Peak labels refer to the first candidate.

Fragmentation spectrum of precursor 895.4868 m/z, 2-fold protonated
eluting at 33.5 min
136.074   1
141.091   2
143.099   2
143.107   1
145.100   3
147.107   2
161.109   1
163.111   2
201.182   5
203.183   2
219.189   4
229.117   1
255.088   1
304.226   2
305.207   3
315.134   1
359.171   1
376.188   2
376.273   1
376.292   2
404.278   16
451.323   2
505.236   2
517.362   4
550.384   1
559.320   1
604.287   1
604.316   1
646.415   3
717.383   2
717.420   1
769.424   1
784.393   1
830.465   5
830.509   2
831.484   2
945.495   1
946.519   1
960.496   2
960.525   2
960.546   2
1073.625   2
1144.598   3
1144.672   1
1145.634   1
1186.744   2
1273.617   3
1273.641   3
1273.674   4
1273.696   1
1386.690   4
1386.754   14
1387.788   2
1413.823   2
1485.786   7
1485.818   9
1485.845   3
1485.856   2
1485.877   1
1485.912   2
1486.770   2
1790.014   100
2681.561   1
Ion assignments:
y3 376.188
y4 505.236
y5 604.316
y6 717.383
y7 830.465
y8 945.495
y10 1144.598
y11 1273.641
b1 404.278
b2 517.362
b3 646.415
b6 960.525
b7 1073.625
y3-NH3 359.171
a1 376.292
Best match: [iTRAQ8plex]-VIEAQDLLVENSR (confidence 99%)
Molecular formula: C70[13C]7H132N21[15N]O26; Theoretical neutral mass: 1788.9888 Da; Mass error: -16.6 ppm; Share of listed intensity explained: 19%; Observed mass: 1788.959 Da; Residues whose order the peaks leave open: A4-Q5, N11-R13

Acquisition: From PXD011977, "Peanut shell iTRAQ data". The sample was obtained from Arachis hypogaea. Conditions of this sample: run type: fraction series; material: shell; extract: high-pH reversed-phase peptide fraction; itraq channels: mixed treatment conditions. The digest was prepared with trypsin. Note that the instrument was TripleTOF 5600.